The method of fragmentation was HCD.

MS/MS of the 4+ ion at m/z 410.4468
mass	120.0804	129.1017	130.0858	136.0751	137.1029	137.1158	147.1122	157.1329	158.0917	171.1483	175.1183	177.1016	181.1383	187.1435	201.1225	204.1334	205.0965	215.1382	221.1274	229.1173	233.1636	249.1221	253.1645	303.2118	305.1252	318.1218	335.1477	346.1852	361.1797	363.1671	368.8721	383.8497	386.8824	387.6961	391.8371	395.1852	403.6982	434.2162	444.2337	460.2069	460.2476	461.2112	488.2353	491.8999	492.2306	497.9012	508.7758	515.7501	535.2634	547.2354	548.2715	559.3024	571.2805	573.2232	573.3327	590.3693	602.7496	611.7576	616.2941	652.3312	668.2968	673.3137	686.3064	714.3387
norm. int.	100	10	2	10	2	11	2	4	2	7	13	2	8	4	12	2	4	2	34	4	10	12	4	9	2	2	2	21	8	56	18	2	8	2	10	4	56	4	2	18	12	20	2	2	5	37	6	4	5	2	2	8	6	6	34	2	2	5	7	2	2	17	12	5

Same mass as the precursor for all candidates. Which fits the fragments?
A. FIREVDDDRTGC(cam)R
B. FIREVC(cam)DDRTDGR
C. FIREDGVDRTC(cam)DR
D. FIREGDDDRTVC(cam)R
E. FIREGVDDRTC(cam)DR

Answer: D (FIREGDDDRTVC(cam)R).

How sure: confident
Fragment assignments: 120.0804 [F immonium]; 158.0917 [y1-NH3]; 175.1183 [y1]; 201.1225 [internal TV]; 233.1636 [a2]; 318.1218 [y2-NH3]; 335.1477 [y2]; 346.1852 [y5(2+)]; 395.1852 [y6-NH3(2+)]; 403.6982 [y6(2+)]; 434.2162 [y3]; 460.2069 [y11(3+)]; 461.2112 [y7(2+)]; 497.9012 [y12(3+)]; 535.2634 [y4]; 547.2354 [y9(2+)]; 602.7496 [y10-H2O(2+)]; 611.7576 [y10(2+)]